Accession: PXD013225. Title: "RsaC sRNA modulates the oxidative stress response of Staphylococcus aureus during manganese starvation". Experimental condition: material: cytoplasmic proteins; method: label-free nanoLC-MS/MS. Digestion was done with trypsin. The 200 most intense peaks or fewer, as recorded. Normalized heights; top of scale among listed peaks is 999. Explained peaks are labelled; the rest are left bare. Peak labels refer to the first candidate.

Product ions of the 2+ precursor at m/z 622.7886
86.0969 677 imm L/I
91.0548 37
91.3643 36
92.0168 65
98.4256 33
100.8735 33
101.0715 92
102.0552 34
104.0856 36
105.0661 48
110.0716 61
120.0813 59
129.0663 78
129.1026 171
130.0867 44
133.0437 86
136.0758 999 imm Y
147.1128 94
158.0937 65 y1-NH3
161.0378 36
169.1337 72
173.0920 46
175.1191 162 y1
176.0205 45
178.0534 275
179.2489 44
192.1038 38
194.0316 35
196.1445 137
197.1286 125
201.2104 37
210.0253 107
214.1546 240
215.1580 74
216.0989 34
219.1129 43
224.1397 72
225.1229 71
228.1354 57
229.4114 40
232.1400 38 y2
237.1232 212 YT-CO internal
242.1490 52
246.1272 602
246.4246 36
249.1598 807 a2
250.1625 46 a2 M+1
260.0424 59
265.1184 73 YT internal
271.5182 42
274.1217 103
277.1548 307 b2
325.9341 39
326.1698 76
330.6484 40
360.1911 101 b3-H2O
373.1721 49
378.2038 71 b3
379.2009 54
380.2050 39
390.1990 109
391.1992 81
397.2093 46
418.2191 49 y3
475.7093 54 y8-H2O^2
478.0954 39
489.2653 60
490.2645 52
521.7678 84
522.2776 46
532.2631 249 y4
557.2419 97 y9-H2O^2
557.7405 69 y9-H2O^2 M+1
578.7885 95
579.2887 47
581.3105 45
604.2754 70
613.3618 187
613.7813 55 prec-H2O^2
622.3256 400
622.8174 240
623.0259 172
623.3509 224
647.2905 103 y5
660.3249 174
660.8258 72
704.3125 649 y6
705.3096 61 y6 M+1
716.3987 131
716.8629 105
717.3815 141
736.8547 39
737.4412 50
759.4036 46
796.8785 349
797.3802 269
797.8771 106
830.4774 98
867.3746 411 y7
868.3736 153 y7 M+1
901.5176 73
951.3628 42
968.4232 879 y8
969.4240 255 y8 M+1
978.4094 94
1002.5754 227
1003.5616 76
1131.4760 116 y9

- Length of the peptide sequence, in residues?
  It has 10 residues.

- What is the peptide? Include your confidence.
  LYTYGDNWGR, confident, 99%

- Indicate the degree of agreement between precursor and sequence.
  That is an error of +0.4 ppm, since the calculated m/z is 622.7884.

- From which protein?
  Ferrichrome-binding periplasmic protein (fhuD2, A0A9N8IIC6), residues 190 to 199; it is shared, with other genes numbering 5.

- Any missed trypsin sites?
  Zero missed sites.